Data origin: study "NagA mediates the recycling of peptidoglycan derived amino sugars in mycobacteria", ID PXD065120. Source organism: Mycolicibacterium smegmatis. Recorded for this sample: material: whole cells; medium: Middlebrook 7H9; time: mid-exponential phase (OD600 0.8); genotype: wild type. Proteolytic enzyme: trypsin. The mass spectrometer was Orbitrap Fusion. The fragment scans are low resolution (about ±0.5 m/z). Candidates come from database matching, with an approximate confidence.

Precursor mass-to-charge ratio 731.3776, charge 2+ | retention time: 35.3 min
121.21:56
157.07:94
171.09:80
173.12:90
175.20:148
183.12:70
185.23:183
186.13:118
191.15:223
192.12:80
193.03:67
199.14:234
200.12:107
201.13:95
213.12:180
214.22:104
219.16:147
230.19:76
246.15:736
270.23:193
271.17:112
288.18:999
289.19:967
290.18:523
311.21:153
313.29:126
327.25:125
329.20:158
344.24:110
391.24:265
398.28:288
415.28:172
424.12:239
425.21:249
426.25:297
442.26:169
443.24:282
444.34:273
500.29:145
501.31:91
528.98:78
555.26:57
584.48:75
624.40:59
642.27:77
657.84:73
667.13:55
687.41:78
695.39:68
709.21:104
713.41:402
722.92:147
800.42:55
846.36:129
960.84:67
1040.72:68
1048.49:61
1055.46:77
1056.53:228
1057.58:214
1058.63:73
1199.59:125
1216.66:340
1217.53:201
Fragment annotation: y1 = 175.20 | y2 = 246.15 | y10 = 1048.49 | b6 = 687.41 | b7 = 800.42 | b11 = 1216.66 | y1-H2O = 157.07 | b11-NH3 = 1199.59 | y3-NH3 or b6²⁺ = 344.24 | b11+i = 1217.53
ID: RQEAAMLLSTDAR 99%
Theoretical neutral mass: 1460.7406 Da; Bond coverage: 5 of 12; Protein's organism: Mycolicibacterium smegmatis; Residues the ladder does not order: R1-E3, A4-M6, L8-D11